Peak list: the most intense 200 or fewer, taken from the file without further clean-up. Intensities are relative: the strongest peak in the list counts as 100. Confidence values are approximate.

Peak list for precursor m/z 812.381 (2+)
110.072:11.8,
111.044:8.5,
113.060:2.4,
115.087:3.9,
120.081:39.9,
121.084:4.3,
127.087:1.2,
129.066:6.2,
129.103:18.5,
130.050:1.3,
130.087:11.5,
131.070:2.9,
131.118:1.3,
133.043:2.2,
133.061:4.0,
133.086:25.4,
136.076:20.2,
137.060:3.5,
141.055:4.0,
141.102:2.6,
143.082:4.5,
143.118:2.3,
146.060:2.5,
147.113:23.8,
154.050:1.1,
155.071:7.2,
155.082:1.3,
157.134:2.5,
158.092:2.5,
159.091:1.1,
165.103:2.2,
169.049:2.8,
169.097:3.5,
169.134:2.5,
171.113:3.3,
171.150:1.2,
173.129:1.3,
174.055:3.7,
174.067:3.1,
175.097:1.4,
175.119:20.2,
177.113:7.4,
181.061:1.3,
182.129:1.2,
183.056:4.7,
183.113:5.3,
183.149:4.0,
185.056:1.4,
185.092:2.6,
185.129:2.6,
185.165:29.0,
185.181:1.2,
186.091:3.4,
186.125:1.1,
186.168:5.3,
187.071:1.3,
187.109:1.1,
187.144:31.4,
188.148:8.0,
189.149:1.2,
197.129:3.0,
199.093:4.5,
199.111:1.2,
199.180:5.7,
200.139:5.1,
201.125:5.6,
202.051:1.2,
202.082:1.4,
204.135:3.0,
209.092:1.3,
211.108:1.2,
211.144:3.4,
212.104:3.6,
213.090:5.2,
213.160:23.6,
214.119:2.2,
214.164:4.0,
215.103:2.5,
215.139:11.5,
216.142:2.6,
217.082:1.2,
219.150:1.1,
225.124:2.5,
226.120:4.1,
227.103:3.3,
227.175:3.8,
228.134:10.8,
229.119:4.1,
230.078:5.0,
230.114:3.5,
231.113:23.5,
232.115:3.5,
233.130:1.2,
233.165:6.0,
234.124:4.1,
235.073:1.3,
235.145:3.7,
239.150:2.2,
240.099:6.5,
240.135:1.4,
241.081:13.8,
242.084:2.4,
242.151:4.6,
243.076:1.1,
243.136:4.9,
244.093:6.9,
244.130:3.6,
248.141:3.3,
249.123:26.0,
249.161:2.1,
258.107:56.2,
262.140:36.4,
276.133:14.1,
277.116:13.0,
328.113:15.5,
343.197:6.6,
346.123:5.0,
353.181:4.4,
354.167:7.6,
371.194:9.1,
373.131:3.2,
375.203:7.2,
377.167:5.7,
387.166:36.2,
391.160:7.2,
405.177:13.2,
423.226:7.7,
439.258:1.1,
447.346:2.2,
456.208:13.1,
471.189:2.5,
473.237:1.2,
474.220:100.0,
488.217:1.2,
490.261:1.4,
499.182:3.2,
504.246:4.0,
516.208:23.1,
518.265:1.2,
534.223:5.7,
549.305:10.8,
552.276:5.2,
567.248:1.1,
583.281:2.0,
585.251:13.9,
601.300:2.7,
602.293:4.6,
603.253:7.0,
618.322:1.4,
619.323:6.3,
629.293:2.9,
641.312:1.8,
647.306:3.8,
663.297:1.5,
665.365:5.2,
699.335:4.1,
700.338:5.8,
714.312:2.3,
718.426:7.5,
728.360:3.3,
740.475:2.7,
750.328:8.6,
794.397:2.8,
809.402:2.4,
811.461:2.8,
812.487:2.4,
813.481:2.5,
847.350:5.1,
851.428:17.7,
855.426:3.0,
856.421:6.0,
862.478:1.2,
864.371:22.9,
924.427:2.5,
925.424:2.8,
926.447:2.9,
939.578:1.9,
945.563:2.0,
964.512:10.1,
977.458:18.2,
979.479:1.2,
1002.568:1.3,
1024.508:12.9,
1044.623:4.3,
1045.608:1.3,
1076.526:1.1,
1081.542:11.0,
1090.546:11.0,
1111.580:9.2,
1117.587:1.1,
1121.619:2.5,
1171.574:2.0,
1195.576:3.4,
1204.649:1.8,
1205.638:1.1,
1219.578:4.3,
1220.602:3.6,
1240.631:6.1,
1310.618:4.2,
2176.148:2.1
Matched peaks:
120.081,F immonium
121.084,F immonium isotope
129.103,y1-H2O
130.087,y1-NH3
147.113,y1
244.130,y2-H2O
249.123,a2
262.140,y2
277.116,b2
328.113,int(PDD)
353.181,int(QEL-H2O)
371.194,int(QEL)
375.203,int(INF)
377.167,y3
387.166,b3-H2O
391.160,int(NFE)
405.177,b3
456.208,y4-H2O
474.220,y4
488.217,int(NFEP)
504.246,int(INFE)
516.208,b4-H2O
534.223,b4
585.251,y5-H2O
601.300,y10-H2O^2
603.253,y5
629.293,b5-H2O
647.306,b5
750.328,y6
847.350,y7-NH3
856.421,b7-H2O
864.371,y7
977.458,y8
1090.546,y9
1219.578,y10
What it could be:
- EFQELINFEPDDK [0.99]
PTMs: none | Intensity explained: 39% | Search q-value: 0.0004 | Observed mass: 1622.747 Da | Residues whose order the peaks leave open: E1-F2

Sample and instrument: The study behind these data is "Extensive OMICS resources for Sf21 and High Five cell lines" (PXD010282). The study covers Spodoptera frugiperda and Trichoplusia ni. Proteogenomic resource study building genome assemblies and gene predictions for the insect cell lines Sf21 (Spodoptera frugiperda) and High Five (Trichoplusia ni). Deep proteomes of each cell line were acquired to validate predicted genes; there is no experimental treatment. The sample: strain: Sf21; material: cells; extract: tryptic peptides, high pH reversed-phase prefractionated; method: MaxQuant Andromeda peak list, HCD FTMS. Digestion protease: trypsin. Fragments with a clear isotope pattern were recalculated as singly charged ions.